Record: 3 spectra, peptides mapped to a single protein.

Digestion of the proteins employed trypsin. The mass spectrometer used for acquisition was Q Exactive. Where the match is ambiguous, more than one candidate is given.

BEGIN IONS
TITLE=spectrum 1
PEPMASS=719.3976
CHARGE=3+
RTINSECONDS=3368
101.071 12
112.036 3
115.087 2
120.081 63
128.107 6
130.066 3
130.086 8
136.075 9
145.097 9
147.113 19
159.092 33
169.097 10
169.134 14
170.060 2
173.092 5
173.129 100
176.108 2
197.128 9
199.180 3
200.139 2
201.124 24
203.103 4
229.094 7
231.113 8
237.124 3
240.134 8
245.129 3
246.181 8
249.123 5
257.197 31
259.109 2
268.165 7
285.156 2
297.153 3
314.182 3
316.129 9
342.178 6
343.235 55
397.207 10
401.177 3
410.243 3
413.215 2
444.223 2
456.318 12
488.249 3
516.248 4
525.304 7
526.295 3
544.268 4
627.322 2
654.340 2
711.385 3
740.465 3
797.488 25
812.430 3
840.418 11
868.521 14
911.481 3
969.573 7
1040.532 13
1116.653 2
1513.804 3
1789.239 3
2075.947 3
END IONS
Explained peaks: y1 +K (147.113) | y2 +V (246.181) | y3 +P (343.235) | y4 +L (456.318) | y7 +GNI (740.465) | y8 +G (797.488) | y9 +A (868.521) | y10 +T (969.573) | y11 +F (1116.653) | b2 +TV (201.124) | b4 +WE (516.248) | b7 +KPA (812.430) | b9 +VE (1040.532) | y1-NH3 (130.086) | a2 (173.129) | a4 (488.249) | internal TA-CO (145.097) | internal PA (169.097) | internal PV-CO (169.134) | internal TA (173.092) | internal PV (197.128) | internal GGN (229.094) | internal FT-H2O (231.113) | internal FT (249.123) | internal PAV (268.165) | internal GNI (285.156) | internal WE (316.129) | internal GGNI (342.178) | internal PAVE (397.207) | internal WEK (444.223) | imm F (120.081) | imm W (159.092)
Proposed peptide: TVWEKPAVEFTAGGNILPVK - secure

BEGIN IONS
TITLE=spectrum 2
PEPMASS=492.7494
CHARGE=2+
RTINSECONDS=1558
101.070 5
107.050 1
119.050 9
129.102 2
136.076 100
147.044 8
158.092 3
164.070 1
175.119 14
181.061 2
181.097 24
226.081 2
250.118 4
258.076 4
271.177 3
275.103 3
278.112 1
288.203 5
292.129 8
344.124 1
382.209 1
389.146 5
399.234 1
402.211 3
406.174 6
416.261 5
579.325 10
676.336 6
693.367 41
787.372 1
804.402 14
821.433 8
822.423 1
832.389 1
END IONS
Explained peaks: y1 +R (175.119) | y2 +L (288.203) | y3 +Q (416.261) | y4 +Y (579.325) | y5 +N (693.367) | y6 +Q (821.433) | b2 +YQ (292.129) | b3 +N (406.174) | y1-NH3 (158.092) | y2-NH3 (271.177) | y3-NH3 (399.234) | y5-NH3 (676.336) | y6-NH3 (804.402) | b2-NH3 (275.103) | b3-NH3 (389.146) | internal NY-CO (250.118) | internal NY (278.112) | imm Q (101.070) | imm Y (136.076)
Proposed peptide: YQNYQLR - secure

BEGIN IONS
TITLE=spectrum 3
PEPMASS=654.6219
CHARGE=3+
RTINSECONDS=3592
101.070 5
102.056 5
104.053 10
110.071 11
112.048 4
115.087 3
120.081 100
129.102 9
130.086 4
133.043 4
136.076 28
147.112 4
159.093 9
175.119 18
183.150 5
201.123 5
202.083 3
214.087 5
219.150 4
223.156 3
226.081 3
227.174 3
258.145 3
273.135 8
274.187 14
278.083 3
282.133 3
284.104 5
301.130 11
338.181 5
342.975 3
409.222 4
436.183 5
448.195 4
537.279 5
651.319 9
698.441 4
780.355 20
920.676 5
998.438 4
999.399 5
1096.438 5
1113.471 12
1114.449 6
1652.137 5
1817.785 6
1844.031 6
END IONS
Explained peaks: y1 +R (175.119) | y2 +Y (338.181) | y3 +A (409.222) | y4 +Q (537.279) | y5 +N (651.319) | y6 +E (780.355) | y8 +SM (998.438) | y9 +D (1113.471) | b2 +NW (301.130) | y9-NH3 (1096.438) | b2-NH3 (284.104) | a2 (273.135) | internal SN (202.083) | internal SSNF (436.183) | imm Q (101.070) | imm E (102.056) | imm M (104.053) | imm F (120.081) | imm Y (136.076) | imm W (159.093)
Proposed peptide: NWSSNFIDSMENQAYR - secure

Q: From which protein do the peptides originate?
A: Alpha-2-macroglobulin domain-containing protein (TPE_2584, S6A540, Treponema pedis).